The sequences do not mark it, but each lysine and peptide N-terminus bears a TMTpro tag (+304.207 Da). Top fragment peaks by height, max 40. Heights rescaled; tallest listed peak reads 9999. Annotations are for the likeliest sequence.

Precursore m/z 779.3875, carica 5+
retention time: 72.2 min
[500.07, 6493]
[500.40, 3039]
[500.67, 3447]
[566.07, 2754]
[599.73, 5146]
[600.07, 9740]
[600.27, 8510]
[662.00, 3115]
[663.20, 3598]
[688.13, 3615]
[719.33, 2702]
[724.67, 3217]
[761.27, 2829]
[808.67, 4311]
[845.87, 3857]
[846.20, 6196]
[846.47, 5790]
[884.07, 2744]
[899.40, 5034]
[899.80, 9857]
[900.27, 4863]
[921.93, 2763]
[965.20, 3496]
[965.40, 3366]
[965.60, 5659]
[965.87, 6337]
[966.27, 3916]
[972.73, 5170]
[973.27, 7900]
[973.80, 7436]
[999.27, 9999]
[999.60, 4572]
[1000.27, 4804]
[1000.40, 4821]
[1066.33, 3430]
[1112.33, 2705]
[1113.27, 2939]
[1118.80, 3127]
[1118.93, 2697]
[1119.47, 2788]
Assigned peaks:
999.27	y8
566.07	y9 2+
719.33	b4
1066.33	b13 2+
1112.33	y18 2+ or y9-H2O
ID: ADNNFNKEQQN(deam)AFYEILNMPNLNEEQR [unlikely, 10%]; or ADNNFNKEQQNAFYEILNMPN(deam)LNEEQR [unlikely, 10%]; or ADNNFN(deam)KEQQNAFYEILNMPNLNEEQR [unlikely, 5%]; or ADNNFNKEQQNAFYEILNMPNLN(deam)EEQR [unlikely, 5%]
The site of the modification is ambiguous.

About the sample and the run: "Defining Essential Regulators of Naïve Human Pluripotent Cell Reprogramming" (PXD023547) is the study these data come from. Taxonomy: Homo sapiens. The sample: material: pluripotent stem cell chromatin; extract: anti-PCGF3+5 chromatin immunoprecipitation (RIME). Proteins were cut into peptides with trypsin. The measurements used Orbitrap Fusion Lumos as the mass spectrometer and CID for fragmentation. MS2 resolution: low (0.5 m/z tolerance).